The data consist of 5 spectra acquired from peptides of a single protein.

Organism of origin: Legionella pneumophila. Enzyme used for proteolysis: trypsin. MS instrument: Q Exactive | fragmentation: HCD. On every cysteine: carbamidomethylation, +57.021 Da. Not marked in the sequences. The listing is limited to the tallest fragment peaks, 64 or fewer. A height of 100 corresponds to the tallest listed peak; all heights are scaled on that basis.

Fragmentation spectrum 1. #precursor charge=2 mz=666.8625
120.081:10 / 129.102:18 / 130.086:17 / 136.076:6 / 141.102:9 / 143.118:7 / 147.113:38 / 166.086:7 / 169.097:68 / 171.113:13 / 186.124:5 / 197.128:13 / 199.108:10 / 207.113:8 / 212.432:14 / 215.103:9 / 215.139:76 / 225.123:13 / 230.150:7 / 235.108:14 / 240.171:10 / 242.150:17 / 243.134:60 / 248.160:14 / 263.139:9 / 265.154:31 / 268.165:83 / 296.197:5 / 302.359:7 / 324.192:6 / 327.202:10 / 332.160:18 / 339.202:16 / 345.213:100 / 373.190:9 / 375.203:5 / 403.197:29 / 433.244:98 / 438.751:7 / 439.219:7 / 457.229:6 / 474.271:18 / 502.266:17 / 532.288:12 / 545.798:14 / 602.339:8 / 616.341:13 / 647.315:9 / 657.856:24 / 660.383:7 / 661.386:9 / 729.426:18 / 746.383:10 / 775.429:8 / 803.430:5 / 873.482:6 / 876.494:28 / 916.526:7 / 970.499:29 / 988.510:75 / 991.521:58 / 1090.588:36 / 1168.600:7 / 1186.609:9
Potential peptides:
1. ELVDFLRDPTK 99%
Identified fragments:
120.081:10 (Imm-F) / 129.102:18 (y1-H2O) / 130.086:17 (y1-NH3) / 136.076:6 (unassigned) / 141.102:9 (unassigned) / 143.118:7 (unassigned) / 147.113:38 (y1) / 166.086:7 (unassigned) / 169.097:68 (unassigned) / 171.113:13 (internal PT-CO) / 186.124:5 (unassigned) / 197.128:13 (unassigned) / 199.108:10 (internal PT) / 207.113:8 (unassigned) / 212.432:14 (unassigned) / 215.103:9 (internal VD) / 215.139:76 (a2) / 225.123:13 (b2-H2O) / 230.150:7 (y2-H2O) / 235.108:14 (unassigned) / 240.171:10 (unassigned) / 242.150:17 (unassigned) / 243.134:60 (b2) / 248.160:14 (y2) / 263.139:9 (unassigned) / 265.154:31 (unassigned) / 268.165:83 (unassigned) / 296.197:5 (unassigned) / 302.359:7 (unassigned) / 324.192:6 (b3-H2O) / 327.202:10 (y3-H2O) / 332.160:18 (unassigned) / 339.202:16 (unassigned) / 345.213:100 (y3) / 373.190:9 (unassigned) / 375.203:5 (unassigned) / 403.197:29 (unassigned) / 433.244:98 (unassigned) / 438.751:7 (y7^2+) / 439.219:7 (b4-H2O) / 457.229:6 (b4) / 474.271:18 (unassigned) / 502.266:17 (unassigned) / 532.288:12 (internal DFLR) / 545.798:14 (y9^2+) / 602.339:8 (y10^2+) / 616.341:13 (y5) / 647.315:9 (unassigned) / 657.856:24 (prec-H2O^2+) / 660.383:7 (unassigned) / 661.386:9 (unassigned) / 729.426:18 (y6) / 746.383:10 (unassigned) / 775.429:8 (unassigned) / 803.430:5 (unassigned) / 873.482:6 (b7) / 876.494:28 (y7) / 916.526:7 (unassigned) / 970.499:29 (b8-H2O) / 988.510:75 (b8) / 991.521:58 (y8) / 1090.588:36 (y9) / 1168.600:7 (b10-H2O) / 1186.609:9 (b10)

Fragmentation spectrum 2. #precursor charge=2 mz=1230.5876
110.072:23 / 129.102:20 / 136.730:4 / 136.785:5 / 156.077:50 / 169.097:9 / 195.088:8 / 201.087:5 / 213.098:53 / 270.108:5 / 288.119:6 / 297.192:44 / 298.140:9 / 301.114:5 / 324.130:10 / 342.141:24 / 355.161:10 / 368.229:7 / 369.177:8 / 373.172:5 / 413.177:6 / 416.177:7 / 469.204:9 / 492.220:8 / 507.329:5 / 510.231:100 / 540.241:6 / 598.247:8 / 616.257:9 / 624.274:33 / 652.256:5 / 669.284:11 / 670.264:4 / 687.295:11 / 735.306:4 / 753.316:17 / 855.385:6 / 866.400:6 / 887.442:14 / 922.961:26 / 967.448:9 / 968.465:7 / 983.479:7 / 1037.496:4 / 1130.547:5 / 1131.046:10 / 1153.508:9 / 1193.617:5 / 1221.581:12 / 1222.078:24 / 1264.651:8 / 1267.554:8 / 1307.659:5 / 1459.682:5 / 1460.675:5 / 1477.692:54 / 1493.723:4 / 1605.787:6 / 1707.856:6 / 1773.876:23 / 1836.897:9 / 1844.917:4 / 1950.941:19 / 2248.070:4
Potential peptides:
1. AESVNDAPAKPINGETIENPAEGH 99%
Identified fragments:
110.072:23 (Imm-H) / 129.102:20 (unassigned) / 136.730:4 (unassigned) / 136.785:5 (unassigned) / 156.077:50 (y1) / 169.097:9 (internal AP) / 195.088:8 (y2-H2O) / 201.087:5 (b2) / 213.098:53 (y2) / 270.108:5 (b3-H2O) / 288.119:6 (b3) / 297.192:44 (internal PAK) / 298.140:9 (internal PAE) / 301.114:5 (internal NDA) / 324.130:10 (y3-H2O) / 342.141:24 (y3) / 355.161:10 (internal DAPA) / 368.229:7 (internal APAK) / 369.177:8 (b4-H2O) / 373.172:5 (unassigned) / 413.177:6 (y4) / 416.177:7 (internal SVND) / 469.204:9 (unassigned) / 492.220:8 (y5-H2O) / 507.329:5 (internal PAKPI) / 510.231:100 (y5) / 540.241:6 (unassigned) / 598.247:8 (b6-H2O) / 616.257:9 (b6) / 624.274:33 (y6) / 652.256:5 (unassigned) / 669.284:11 (b7-H2O) / 670.264:4 (b7-NH3) / 687.295:11 (b7) / 735.306:4 (y7-H2O) / 753.316:17 (y7) / 855.385:6 (b9) / 866.400:6 (y8) / 887.442:14 (y17^2+) / 922.961:26 (y18^2+) / 967.448:9 (y9) / 968.465:7 (unassigned) / 983.479:7 (b10) / 1037.496:4 (y20^2+) / 1130.547:5 (y22^2+) / 1131.046:10 (y22^2+ isotope) / 1153.508:9 (y11) / 1193.617:5 (b12) / 1221.581:12 (prec-H2O^2+) / 1222.078:24 (prec-NH3^2+) / 1264.651:8 (unassigned) / 1267.554:8 (y12) / 1307.659:5 (b13) / 1459.682:5 (y14-H2O) / 1460.675:5 (y14-NH3) / 1477.692:54 (y14) / 1493.723:4 (b15) / 1605.787:6 (y15) / 1707.856:6 (b17) / 1773.876:23 (y17) / 1836.897:9 (b18) / 1844.917:4 (y18) / 1950.941:19 (b19) / 2248.070:4 (b22)

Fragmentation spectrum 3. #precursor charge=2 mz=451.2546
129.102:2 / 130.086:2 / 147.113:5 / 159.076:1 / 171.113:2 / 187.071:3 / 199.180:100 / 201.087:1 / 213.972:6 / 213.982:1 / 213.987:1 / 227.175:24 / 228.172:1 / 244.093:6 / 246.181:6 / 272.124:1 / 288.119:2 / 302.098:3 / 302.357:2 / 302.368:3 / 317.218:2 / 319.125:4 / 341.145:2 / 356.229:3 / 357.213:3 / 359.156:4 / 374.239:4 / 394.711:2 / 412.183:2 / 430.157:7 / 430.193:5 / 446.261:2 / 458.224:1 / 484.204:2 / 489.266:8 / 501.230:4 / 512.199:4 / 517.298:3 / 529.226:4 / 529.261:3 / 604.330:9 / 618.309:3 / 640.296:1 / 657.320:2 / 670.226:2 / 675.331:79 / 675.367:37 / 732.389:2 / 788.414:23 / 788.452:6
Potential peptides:
1. LLGEDQVK 99%
Identified fragments:
129.102:2 (y1-H2O) / 130.086:2 (y1-NH3) / 147.113:5 (y1) / 159.076:1 (internal GE-CO) / 171.113:2 (internal LG) / 187.071:3 (internal GE) / 199.180:100 (a2) / 201.087:1 (unassigned) / 213.972:6 (unassigned) / 213.982:1 (unassigned) / 213.987:1 (unassigned) / 227.175:24 (b2) / 228.172:1 (y2-H2O) / 244.093:6 (internal DQ) / 246.181:6 (y2) / 272.124:1 (unassigned) / 288.119:2 (unassigned) / 302.098:3 (internal GED) / 302.357:2 (unassigned) / 302.368:3 (unassigned) / 317.218:2 (unassigned) / 319.125:4 (unassigned) / 341.145:2 (unassigned) / 356.229:3 (y3-H2O) / 357.213:3 (y3-NH3) / 359.156:4 (unassigned) / 374.239:4 (y3) / 394.711:2 (y7^2+) / 412.183:2 (unassigned) / 430.157:7 (internal GEDQ) / 430.193:5 (unassigned) / 446.261:2 (unassigned) / 458.224:1 (unassigned) / 484.204:2 (unassigned) / 489.266:8 (y4) / 501.230:4 (unassigned) / 512.199:4 (unassigned) / 517.298:3 (unassigned) / 529.226:4 (unassigned) / 529.261:3 (unassigned) / 604.330:9 (unassigned) / 618.309:3 (y5) / 640.296:1 (unassigned) / 657.320:2 (y6-H2O) / 670.226:2 (unassigned) / 675.331:79 (y6) / 675.367:37 (unassigned) / 732.389:2 (unassigned) / 788.414:23 (y7) / 788.452:6 (unassigned)

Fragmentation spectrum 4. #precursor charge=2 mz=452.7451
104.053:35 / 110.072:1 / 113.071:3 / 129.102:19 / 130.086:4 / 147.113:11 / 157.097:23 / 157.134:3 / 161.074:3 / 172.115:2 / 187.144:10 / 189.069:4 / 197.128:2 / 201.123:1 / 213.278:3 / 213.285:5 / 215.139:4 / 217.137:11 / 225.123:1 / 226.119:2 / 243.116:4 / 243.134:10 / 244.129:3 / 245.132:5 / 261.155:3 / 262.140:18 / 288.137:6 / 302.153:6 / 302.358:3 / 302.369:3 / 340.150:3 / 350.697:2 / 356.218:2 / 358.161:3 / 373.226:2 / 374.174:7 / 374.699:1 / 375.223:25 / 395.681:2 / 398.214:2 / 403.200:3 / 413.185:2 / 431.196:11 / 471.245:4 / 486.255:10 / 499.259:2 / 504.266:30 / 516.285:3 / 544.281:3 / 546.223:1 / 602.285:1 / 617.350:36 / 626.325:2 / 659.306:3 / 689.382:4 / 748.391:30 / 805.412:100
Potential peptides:
1. VGMIELDK 99%
Identified fragments:
104.053:35 (Imm-M) / 110.072:1 (unassigned) / 113.071:3 (unassigned) / 129.102:19 (a2) / 130.086:4 (y1-NH3) / 147.113:11 (y1) / 157.097:23 (b2) / 157.134:3 (unassigned) / 161.074:3 (internal GM-CO) / 172.115:2 (unassigned) / 187.144:10 (unassigned) / 189.069:4 (internal GM) / 197.128:2 (unassigned) / 201.123:1 (unassigned) / 213.278:3 (unassigned) / 213.285:5 (unassigned) / 215.139:4 (internal IE-CO) / 217.137:11 (internal MI-CO) / 225.123:1 (internal IE-H2O) / 226.119:2 (unassigned) / 243.116:4 (unassigned) / 243.134:10 (internal IE) / 244.129:3 (y2-H2O) / 245.132:5 (internal MI) / 261.155:3 (unassigned) / 262.140:18 (y2) / 288.137:6 (b3) / 302.153:6 (internal GMI) / 302.358:3 (unassigned) / 302.369:3 (unassigned) / 340.150:3 (internal ELD-H2O) / 350.697:2 (unassigned) / 356.218:2 (internal IEL) / 358.161:3 (internal ELD) / 373.226:2 (unassigned) / 374.174:7 (internal MIE) / 374.699:1 (y6^2+) / 375.223:25 (y3) / 395.681:2 (unassigned) / 398.214:2 (unassigned) / 403.200:3 (unassigned) / 413.185:2 (unassigned) / 431.196:11 (internal GMIE) / 471.245:4 (internal IELD) / 486.255:10 (y4-H2O) / 499.259:2 (unassigned) / 504.266:30 (y4) / 516.285:3 (unassigned) / 544.281:3 (unassigned) / 546.223:1 (unassigned) / 602.285:1 (unassigned) / 617.350:36 (y5) / 626.325:2 (unassigned) / 659.306:3 (unassigned) / 689.382:4 (unassigned) / 748.391:30 (y6) / 805.412:100 (y7)

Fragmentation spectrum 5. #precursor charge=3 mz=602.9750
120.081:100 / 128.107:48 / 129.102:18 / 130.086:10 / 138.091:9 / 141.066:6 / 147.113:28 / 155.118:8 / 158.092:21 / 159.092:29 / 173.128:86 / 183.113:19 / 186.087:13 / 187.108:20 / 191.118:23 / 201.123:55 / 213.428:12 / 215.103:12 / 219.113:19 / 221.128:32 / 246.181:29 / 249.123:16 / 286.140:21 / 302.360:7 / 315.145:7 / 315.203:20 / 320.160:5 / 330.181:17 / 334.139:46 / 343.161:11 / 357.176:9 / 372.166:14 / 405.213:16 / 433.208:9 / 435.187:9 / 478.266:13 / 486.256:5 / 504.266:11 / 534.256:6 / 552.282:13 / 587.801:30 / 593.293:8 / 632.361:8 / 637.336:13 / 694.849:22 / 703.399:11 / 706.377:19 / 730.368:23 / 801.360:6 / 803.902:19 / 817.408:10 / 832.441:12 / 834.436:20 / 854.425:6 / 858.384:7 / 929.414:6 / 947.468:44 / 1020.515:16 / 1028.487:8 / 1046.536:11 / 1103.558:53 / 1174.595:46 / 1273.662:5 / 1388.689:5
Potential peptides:
1. VTFADVAGVDEAKEEVK 99%
Identified fragments:
120.081:100 (Imm-F) / 128.107:48 (unassigned) / 129.102:18 (y1-H2O) / 130.086:10 (y1-NH3) / 138.091:9 (unassigned) / 141.066:6 (unassigned) / 147.113:28 (y1) / 155.118:8 (unassigned) / 158.092:21 (unassigned) / 159.092:29 (unassigned) / 173.128:86 (a2) / 183.113:19 (b2-H2O) / 186.087:13 (unassigned) / 187.108:20 (internal DV-CO) / 191.118:23 (internal FA-CO) / 201.123:55 (b2) / 213.428:12 (unassigned) / 215.103:12 (internal DV) / 219.113:19 (internal FA) / 221.128:32 (internal TF-CO) / 246.181:29 (y2) / 249.123:16 (internal TF) / 286.140:21 (internal ADV) / 302.360:7 (unassigned) / 315.145:7 (unassigned) / 315.203:20 (unassigned) / 320.160:5 (internal TFA) / 330.181:17 (b3-H2O) / 334.139:46 (internal FAD) / 343.161:11 (internal DVAG) / 357.176:9 (internal ADVA) / 372.166:14 (unassigned) / 405.213:16 (unassigned) / 433.208:9 (internal FADV) / 435.187:9 (internal TFAD) / 478.266:13 (unassigned) / 486.256:5 (y4-H2O) / 504.266:11 (y4) / 534.256:6 (b5) / 552.282:13 (y10^2+) / 587.801:30 (y11^2+) / 593.293:8 (unassigned) / 632.361:8 (y5) / 637.336:13 (y12^2+) / 694.849:22 (y13^2+) / 703.399:11 (y6) / 706.377:19 (unassigned) / 730.368:23 (y14^2+) / 801.360:6 (unassigned) / 803.902:19 (y15^2+) / 817.408:10 (unassigned) / 832.441:12 (y7) / 834.436:20 (unassigned) / 854.425:6 (y16^2+) / 858.384:7 (unassigned) / 929.414:6 (unassigned) / 947.468:44 (y8) / 1020.515:16 (unassigned) / 1028.487:8 (unassigned) / 1046.536:11 (y9) / 1103.558:53 (y10) / 1174.595:46 (y11) / 1273.662:5 (y12) / 1388.689:5 (y13)

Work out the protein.
ATP-dependent zinc metalloprotease FtsH (ftsH, A0AAN5T7W4).

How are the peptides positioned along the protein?
LLGEDQVK (145-152), VTFADVAGVDEAKEEVK (153-169), ELVDFLRDPTK (170-180), VGMIELDK (384-391), AESVNDAPAKPINGETIENPAEGH (616-639).

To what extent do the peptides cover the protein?
Of the 639 residues in the protein, the peptides cover 68, or 11%.